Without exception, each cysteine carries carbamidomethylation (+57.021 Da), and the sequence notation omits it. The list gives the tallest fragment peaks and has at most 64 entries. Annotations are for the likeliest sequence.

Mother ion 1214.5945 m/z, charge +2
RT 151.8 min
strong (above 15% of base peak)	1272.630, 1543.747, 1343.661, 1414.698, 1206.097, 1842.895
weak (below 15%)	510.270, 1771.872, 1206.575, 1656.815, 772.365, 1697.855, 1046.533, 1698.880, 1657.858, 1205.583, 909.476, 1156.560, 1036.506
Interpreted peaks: 510.270 is y4 | 909.476 is y8 | 1046.533 is y9 +H | 1272.630 is y11 +PE | 1343.661 is y12 +A | 1414.698 is y13 +A | 1543.747 is y14 +E | 1656.815 is y15 +I | 1771.872 is y16 +D | 1842.895 is y17 +A | 1036.506 is y19(2+) +TQ | 772.365 is b7 | 1156.560 is b11 | 1205.583 is prec-H2O(2+) | 1206.097 is prec-NH3(2+)
Suggested sequence: WGLTQADIEAAPEHQATVAYTR
Posterior probability: 99%
Molecular formula: C107H162N30O35; Calculated mass: 2427.1819 Da; Share of listed intensity explained: 90%; Protein match: Aminopyrimidine aminohydrolase (PP_3186, Q88I16); Residues: 92-113; Species: Pseudomonas putida; Observed mass: 2427.174 Da

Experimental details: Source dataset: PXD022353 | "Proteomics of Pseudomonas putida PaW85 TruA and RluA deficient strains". Sample organism: Pseudomonas putida KT2440. Recorded for this sample: strain: PaW85 (KT2440 isogenic); material: whole cells; genotype: truA deletion; medium: M9 glucose + casamino acids; time: mid-log phase. Proteins were proteolysed with trypsin. Note that the instrument was LTQ Orbitrap XL.